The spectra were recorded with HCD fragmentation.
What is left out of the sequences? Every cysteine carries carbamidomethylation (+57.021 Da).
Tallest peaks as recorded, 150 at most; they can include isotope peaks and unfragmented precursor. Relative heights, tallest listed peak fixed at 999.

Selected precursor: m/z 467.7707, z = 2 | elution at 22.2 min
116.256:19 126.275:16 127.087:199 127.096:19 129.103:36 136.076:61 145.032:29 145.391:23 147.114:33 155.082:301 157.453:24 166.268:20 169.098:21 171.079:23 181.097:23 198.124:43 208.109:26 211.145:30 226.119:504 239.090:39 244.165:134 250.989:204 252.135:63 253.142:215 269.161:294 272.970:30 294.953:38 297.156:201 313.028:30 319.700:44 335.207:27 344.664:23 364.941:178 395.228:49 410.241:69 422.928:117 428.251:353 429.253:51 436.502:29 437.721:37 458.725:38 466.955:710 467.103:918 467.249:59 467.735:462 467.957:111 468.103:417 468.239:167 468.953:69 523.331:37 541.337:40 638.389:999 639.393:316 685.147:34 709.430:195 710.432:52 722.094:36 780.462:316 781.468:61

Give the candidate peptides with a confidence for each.
GPAAPLPSPK (confidence 99%)

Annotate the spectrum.
y1 +K at 147.114, y2 +P at 244.165, y4 +PS at 428.251, y5 +L at 541.337, y6 +P at 638.389, y6++ at 319.700, y7 +A at 709.430, y8 +A at 780.462, b2 +GP at 155.082, b3 +A at 226.119, b4 +A at 297.156, y1-H2O at 129.103, y4-H2O at 410.241, y5-H2O at 523.331, b3-H2O at 208.109, a2 at 127.087, a3 at 198.124, a4 at 269.161, internal-PA at 169.098, internal-PL at 211.145, internal-PLPS at 395.228, y4 M+1 at 429.253, y6 M+1 at 639.393, y7 M+1 at 710.432, y8 M+1 at 781.468

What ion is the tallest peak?
The peak at m/z 638.389 is assigned to y6, which represents the last 6 residues (PLPSPK), charge 1+.

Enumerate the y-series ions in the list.
y1, y2, y4, y5, y6, y7 and y8.